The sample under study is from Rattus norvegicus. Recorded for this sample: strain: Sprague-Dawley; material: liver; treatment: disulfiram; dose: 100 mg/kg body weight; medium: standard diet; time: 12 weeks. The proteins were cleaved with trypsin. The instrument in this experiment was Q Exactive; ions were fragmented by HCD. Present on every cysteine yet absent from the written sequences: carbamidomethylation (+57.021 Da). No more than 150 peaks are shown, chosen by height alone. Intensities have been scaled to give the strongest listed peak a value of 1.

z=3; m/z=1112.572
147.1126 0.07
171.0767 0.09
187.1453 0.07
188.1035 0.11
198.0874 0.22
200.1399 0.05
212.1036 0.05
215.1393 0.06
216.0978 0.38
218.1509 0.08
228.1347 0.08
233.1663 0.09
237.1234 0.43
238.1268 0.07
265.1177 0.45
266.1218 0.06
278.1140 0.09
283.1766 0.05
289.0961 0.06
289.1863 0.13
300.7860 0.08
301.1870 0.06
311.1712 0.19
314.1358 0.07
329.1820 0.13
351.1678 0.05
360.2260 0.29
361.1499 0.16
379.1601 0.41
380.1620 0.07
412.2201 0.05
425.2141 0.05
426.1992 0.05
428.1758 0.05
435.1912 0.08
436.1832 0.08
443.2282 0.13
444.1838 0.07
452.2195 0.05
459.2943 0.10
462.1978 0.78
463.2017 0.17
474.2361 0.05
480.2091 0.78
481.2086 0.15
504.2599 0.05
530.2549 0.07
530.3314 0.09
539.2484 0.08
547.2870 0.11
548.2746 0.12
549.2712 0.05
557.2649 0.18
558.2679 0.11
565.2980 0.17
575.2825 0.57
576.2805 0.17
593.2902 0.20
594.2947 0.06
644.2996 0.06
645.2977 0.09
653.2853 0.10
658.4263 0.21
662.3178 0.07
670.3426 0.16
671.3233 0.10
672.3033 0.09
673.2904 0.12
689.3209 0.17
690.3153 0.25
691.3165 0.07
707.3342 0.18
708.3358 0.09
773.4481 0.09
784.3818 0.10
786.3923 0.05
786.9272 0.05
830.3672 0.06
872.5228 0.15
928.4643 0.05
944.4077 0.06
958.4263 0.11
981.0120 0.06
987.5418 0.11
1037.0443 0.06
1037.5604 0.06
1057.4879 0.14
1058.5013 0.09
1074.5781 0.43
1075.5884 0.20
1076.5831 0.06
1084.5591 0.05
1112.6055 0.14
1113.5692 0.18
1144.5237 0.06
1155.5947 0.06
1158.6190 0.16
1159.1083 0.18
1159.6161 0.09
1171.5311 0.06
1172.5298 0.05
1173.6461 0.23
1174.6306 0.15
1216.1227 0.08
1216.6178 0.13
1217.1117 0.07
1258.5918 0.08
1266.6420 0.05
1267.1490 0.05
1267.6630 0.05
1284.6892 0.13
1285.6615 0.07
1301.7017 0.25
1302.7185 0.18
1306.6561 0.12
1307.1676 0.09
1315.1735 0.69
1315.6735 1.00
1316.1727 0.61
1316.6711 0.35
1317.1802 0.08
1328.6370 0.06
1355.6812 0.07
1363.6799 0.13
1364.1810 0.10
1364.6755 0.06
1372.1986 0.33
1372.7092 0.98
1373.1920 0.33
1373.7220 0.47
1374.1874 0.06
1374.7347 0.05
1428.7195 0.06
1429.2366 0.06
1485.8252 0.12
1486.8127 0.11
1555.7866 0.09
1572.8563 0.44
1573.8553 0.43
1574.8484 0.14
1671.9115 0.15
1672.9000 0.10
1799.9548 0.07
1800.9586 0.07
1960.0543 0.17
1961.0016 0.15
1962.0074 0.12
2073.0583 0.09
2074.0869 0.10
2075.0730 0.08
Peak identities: y1 = 147.1126, internal TI-CO = 187.1453, internal NT-CO = 188.1035, internal NT-H2O = 198.0874, y2-H2O = 200.1399, internal NP = 212.1036, internal TI = 215.1393, internal NT = 216.0978, y2 = 218.1509, internal IN = 228.1347, a2 = 237.1234, a2 13C = 238.1268, b2 = 265.1177, b2 13C = 266.1218, internal YN = 278.1140, internal CQ = 289.0961, y3 = 289.1863, internal NTI-H2O = 311.1712, internal PTD = 314.1358, internal NTI = 329.1820, a3 = 351.1678, y4 = 360.2260, b3-H2O = 361.1499, b3 = 379.1601, b3 13C = 380.1620, internal NPTD = 428.1758, y5 = 459.2943, b4-H2O = 462.1978, b4-H2O 13C = 463.2017, b4 = 480.2091, b4 13C = 481.2086, y6 = 530.3314, a5 = 565.2980, b5-H2O = 575.2825, b5-H2O 13C = 576.2805, b5 = 593.2902, b5 13C = 594.2947, y7 = 658.4263, b6-H2O = 689.3209, b6-NH3 = 690.3153, b6-NH3 13C = 691.3165, b6 = 707.3342, b6 13C = 708.3358, y8 = 773.4481, y16²⁺ = 786.9272, y9 = 872.5228, y10 = 987.5418, y20²⁺ = 1037.0443, y11 = 1074.5781, y11 13C = 1075.5884, y11 13C2 = 1076.5831, y23²⁺ = 1158.6190, y12 = 1173.6461, y24²⁺ = 1216.1227, y24²⁺ 13C = 1216.6178, y24²⁺ 13C2 = 1217.1117, y25²⁺ = 1266.6420, y25²⁺ 13C = 1267.1490, y13-NH3 = 1284.6892, y13 = 1301.7017, y26-NH3²⁺ = 1306.6561, y26-NH3²⁺ 13C = 1307.1676, y26²⁺ = 1315.1735, y26²⁺ 13C = 1315.6735, y26²⁺ 13C2 = 1316.1727, y26²⁺ 13C3 = 1316.6711, y27-NH3²⁺ = 1363.6799, y27-NH3²⁺ 13C = 1364.1810, y27-NH3²⁺ 13C2 = 1364.6755, y27²⁺ = 1372.1986, y27²⁺ 13C = 1372.7092, y28²⁺ = 1428.7195, y15 = 1485.8252, y16 = 1572.8563, y16 13C = 1573.8553, y16 13C2 = 1574.8484, y17 = 1671.9115, y18 = 1799.9548, y18 13C = 1800.9586
ID: TYNTINPTDGSVICQVSLAQVSDVDKAVAAAK (0.90)
Molecular formula: C142H235N39O51S
Calculated mass: 3334.6715 Da
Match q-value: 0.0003
From protein: Cytosolic 10-formyltetrahydrofolate dehydrogenase (Aldh1l1, P28037)
Location: 438-469